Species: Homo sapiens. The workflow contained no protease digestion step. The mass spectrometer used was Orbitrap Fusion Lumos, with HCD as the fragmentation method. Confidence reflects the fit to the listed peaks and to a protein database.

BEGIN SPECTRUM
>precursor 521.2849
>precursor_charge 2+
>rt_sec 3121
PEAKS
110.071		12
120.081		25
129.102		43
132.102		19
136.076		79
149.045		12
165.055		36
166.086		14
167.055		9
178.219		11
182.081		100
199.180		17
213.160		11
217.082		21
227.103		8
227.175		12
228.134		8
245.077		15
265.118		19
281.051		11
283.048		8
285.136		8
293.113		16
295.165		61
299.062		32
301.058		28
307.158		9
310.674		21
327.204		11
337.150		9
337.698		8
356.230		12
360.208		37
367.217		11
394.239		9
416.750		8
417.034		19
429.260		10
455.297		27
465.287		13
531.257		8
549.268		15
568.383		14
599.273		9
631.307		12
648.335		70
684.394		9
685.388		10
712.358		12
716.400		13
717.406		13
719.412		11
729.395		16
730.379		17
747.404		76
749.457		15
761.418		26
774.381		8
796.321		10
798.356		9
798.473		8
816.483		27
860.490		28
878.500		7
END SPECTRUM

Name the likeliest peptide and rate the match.
YEKQVVLY (99%)

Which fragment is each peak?
136.076 -> Imm-Y, 182.081 -> y1, 213.160 -> internal VL, 228.134 -> internal QV, 265.118 -> a2, 293.113 -> b2, 295.165 -> y2, 327.204 -> internal QVV, 356.230 -> internal KQV, 455.297 -> internal KQVV, 531.257 -> b4-H2O, 549.268 -> b4, 631.307 -> b5-NH3, 648.335 -> b5, 719.412 -> a6, 729.395 -> b6-H2O, 730.379 -> b6-NH3, 747.404 -> b6, 749.457 -> y6, 860.490 -> b7, 878.500 -> y7